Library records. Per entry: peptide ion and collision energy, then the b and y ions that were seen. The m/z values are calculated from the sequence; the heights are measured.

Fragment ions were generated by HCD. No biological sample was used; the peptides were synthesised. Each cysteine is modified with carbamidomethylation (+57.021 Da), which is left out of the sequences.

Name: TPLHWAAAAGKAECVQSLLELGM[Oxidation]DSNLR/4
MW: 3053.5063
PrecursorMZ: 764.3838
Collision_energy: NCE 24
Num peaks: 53
175.119 9 y1
288.203 9 y2
312.192 1 b3
376.174 6 y6^2+
389.206 1 b7^2+
402.246 7 y3
404.685 12 y7^2+
424.724 2 b8^2+
449.251 2 b4
460.243 4 b9^2+
461.227 27 y8^2+
488.907 1 b14^3+
489.278 11 y4
521.929 2 b15^3+
525.748 8 y9^2+
552.801 1 b11^2+
564.616 10 b16^3+
582.290 12 y10^2+
593.626 21 b17^3+
604.305 18 y5
631.321 9 b18^3+
635.330 2 b5
638.832 2 y11^2+
652.841 6 b13^2+
669.016 23 b19^3+
682.348 1 y12^2+
706.367 4 b6
712.030 11 b20^3+
712.686 13 y19^3+
732.856 7 b14^2+
746.377 2 y13^2+
751.340 23 y6
768.732 5 b22^3+
777.404 3 b7
782.390 18 b15^2+
808.362 100 y7
846.420 15 b16^2+
848.441 4 b8
889.936 23 b17^2+
919.478 3 b9
921.446 29 y8
946.478 31 b18^2+
960.805 2 b27^3+
976.500 1 b10
1003.020 14 b19^2+
1050.488 22 y9
1067.541 32 b20^2+
1068.525 30 y19^2+
1124.083 3 b21^2+
1152.594 2 b22^2+
1163.573 8 y10
1276.657 1 y11
1363.689 1 y12

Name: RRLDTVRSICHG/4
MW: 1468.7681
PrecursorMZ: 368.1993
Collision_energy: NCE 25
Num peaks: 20
157.108 5 b2^2+
213.098 15 y2
213.650 2 b3^2+
271.164 74 b4^2+
299.851 12 b7^3+
313.210 2 b2
321.688 8 b5^2+
328.861 5 b8^3+
365.177 4 y6^2+
366.556 15 b9^3+
371.222 8 b6^2+
373.129 18 y3
414.711 10 y7^2+
419.900 100 b10^3+
465.235 62 y8^2+
465.586 10 b11^3+
486.213 4 y4
522.748 12 y9^2+
573.245 8 y5
579.290 5 y10^2+

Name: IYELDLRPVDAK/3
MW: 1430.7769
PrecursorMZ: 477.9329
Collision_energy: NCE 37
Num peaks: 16
147.113 51 y1
218.150 100 y2
277.155 11 b2
333.177 10 y3
399.745 16 y7^2+
406.197 4 b3
457.259 4 y8^2+
513.801 10 y9^2+
529.298 13 y5
578.322 14 y10^2+
659.854 7 y11^2+
685.399 10 y6
798.483 42 y7
913.510 26 y8
1026.594 23 y9
1155.637 9 y10

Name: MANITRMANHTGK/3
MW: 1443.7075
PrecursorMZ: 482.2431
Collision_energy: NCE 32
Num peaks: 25
147.113 6 y1
203.085 19 b2
204.134 16 y2
221.624 1 y4^2+
305.182 26 y3
317.128 7 b3
344.184 1 b6^2+
442.241 6 y4
445.223 1 b8^2+
457.735 2 y8^2+
508.259 16 y9^2+
531.260 1 b5
556.284 12 y5
564.801 14 y10^2+
570.774 1 b10^2+
621.822 72 y11^2+
627.321 9 y6
649.808 3 b12^2+
657.341 100 y12^2+
687.361 5 b6
889.438 1 b8
914.463 1 y8
1003.481 2 b9
1015.510 3 y9
1128.594 1 y10

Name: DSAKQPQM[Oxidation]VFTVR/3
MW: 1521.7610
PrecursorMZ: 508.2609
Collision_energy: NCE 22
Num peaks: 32
175.119 4 y1
203.066 37 b2
261.655 5 y4^2+
265.632 1 b5^2+
274.103 4 b3
274.187 3 y2
311.190 3 y5^2+
314.158 3 b6^2+
375.235 20 y3
378.188 25 b7^2+
384.707 12 y6^2+
402.198 6 b4
448.737 2 y7^2+
451.705 57 b8^2+
497.263 33 y8^2+
501.240 13 b9^2+
522.303 80 y4
530.257 19 b5
561.292 8 y9^2+
574.774 1 b10^2+
621.372 50 y5
625.340 51 y10^2+
627.310 3 b6
660.858 100 y11^2+
674.832 1 b12^2+
755.368 9 b7
768.407 33 y6
896.466 1 y7
902.404 6 b8
993.519 5 y8
1001.472 2 b9
1121.577 1 y9

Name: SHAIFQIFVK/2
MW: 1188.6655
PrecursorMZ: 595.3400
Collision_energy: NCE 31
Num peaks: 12
147.113 27 y1
225.098 100 b2
246.181 17 y2
296.135 48 b3
393.250 9 y3
551.824 15 y9^2+
684.346 12 b6
781.461 17 y6
797.430 24 b7
894.545 44 y7
944.499 12 b8
965.582 49 y8

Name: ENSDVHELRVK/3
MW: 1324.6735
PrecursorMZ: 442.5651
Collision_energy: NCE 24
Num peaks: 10
147.113 8 y1
244.093 4 b2
258.187 11 y4^2+
322.708 3 y5^2+
391.238 30 y6^2+
440.772 51 y7^2+
498.285 27 y8^2+
541.801 100 y9^2+
598.823 24 y10^2+
644.409 7 y5

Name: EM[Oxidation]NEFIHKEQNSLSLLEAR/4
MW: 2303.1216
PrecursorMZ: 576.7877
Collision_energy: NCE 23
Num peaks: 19
175.119 2 y1
244.645 15 y4^2+
246.156 17 y2
277.085 1 b2
301.187 13 y5^2+
344.703 8 y6^2+
375.199 52 y3
392.178 1 b9^3+
488.283 81 y4
501.889 3 b12^3+
539.584 9 b13^3+
601.367 31 y5
606.289 5 b15^3+
676.688 5 y17^3+
688.399 100 y6
752.330 5 b12^2+
808.872 4 b13^2+
852.388 10 b14^2+
908.930 7 b15^2+

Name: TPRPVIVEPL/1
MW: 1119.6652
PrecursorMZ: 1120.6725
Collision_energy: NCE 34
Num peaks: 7
132.102 7 y1
199.108 15 b2
355.209 44 b3
664.414 14 b6
892.525 100 b8
922.572 30 y8
1019.625 29 y9

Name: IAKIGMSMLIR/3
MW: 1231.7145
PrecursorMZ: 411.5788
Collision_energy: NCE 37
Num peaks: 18
175.119 81 y1
185.128 9 b2
201.147 4 y3^2+
288.203 42 y2
313.223 18 b3
351.204 5 b7^2+
401.287 77 y3
483.329 3 b5
524.804 3 y9^2+
532.328 35 y4
560.323 2 y10^2+
614.369 2 b6
619.360 49 y5
701.401 3 b7
750.400 12 y6
807.422 100 y7
920.506 71 y8
1048.601 1 y9

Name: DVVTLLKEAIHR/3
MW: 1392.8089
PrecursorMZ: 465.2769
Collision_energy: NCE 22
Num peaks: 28
156.593 1 y2^2+
175.119 1 y1
213.135 1 y3^2+
215.103 18 b2
248.653 1 y4^2+
312.178 2 y2
313.174 1 y5^2+
314.171 3 b3
377.222 2 y6^2+
385.245 1 b7^2+
415.219 1 b4
425.262 1 y3
433.764 3 y7^2+
449.766 1 b8^2+
485.284 1 b9^2+
490.306 5 y8^2+
496.299 1 y4
528.303 1 b5
540.830 34 y9^2+
541.826 4 b10^2+
590.364 100 y10^2+
625.342 2 y5
639.898 1 y11^2+
641.387 1 b6
753.437 1 y6
866.521 1 y7
898.524 1 b8
969.562 1 b9